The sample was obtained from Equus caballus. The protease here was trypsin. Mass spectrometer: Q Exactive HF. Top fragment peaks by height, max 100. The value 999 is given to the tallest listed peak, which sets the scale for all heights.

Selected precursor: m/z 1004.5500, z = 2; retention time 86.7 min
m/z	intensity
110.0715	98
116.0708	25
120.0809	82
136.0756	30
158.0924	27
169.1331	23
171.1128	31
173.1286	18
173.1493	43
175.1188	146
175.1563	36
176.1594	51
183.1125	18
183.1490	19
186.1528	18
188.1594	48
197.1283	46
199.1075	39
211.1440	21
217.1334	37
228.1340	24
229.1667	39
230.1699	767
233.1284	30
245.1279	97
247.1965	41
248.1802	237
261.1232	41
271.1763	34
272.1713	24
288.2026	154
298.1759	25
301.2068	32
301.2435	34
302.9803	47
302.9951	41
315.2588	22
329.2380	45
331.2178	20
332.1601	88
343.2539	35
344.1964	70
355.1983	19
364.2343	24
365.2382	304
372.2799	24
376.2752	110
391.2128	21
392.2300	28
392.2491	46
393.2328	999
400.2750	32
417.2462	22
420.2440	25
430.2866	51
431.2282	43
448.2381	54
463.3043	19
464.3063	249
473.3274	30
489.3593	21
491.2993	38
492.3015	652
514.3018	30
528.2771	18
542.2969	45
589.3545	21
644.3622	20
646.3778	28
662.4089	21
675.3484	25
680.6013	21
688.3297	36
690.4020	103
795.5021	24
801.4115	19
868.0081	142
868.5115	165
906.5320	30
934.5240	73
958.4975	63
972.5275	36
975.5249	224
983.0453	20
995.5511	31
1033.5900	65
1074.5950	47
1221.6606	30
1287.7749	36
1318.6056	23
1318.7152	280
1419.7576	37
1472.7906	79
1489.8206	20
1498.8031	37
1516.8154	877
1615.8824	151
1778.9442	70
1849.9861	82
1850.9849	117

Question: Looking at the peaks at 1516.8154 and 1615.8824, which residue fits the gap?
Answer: Observed 99.0670, residue mass 99.0684, matched to valine (V).

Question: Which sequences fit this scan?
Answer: [+229.1629]-YVPTPFVPYAVQELR
How sure: 0.99

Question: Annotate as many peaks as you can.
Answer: 175.1188 y1 +R | 288.2026 y2 +L | 417.2462 y3 +E | 975.5249 y8 | 1074.5950 y9 +V | 1221.6606 y10 +F | 1318.7152 y11 +P | 1419.7576 y12 +T | 1516.8154 y13 +P | 1615.8824 y14 +V | 393.2328 b1 +[+229.1629]-Y | 492.3015 b2 +V | 589.3545 b3 +P | 690.4020 b4 +T | 934.5240 b6 +PF | 1033.5900 b7 +V | 158.0924 y1-NH3 | 271.1763 y2-NH3 | 528.2771 y4-NH3 | 431.2282 y7-NH3^2 | 958.4975 y8-NH3 | 1498.8031 y13-H2O | 365.2382 a1 | 464.3063 a2 | 662.4089 a4 | 906.5320 a6 | 995.5511 parent-H2O^2 | 169.1331 VP-CO internal | 171.1128 AV internal | 197.1283 VP internal | 199.1075 PT internal | 217.1334 PF-CO internal | 228.1340 VQ internal | 233.1284 PY-CO internal | 245.1279 PF internal | 261.1232 PY internal | 298.1759 VPT internal | 332.1601 PYA internal | 344.1964 PFV internal | 542.2969 PTPFV internal | 675.3484 PFVPYA internal | 688.3297 PYAVQE internal | 120.0809 imm(F) | 136.0756 imm(Y) | 230.1699 whole tag

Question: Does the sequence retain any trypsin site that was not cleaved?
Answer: Zero missed sites.

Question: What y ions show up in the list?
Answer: y1, y2, y3, y8, y9, y10, y11, y12, y13 and y14.

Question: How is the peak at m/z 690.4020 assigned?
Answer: The peak at m/z 690.4020 comes from b4, that is, the first 4 residues (YVPT), charge 1+.

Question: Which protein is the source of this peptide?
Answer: Phosphoglucomutase 2 like 1 (PGM2L1, A0A9L0RZS5), residues 151 to 165.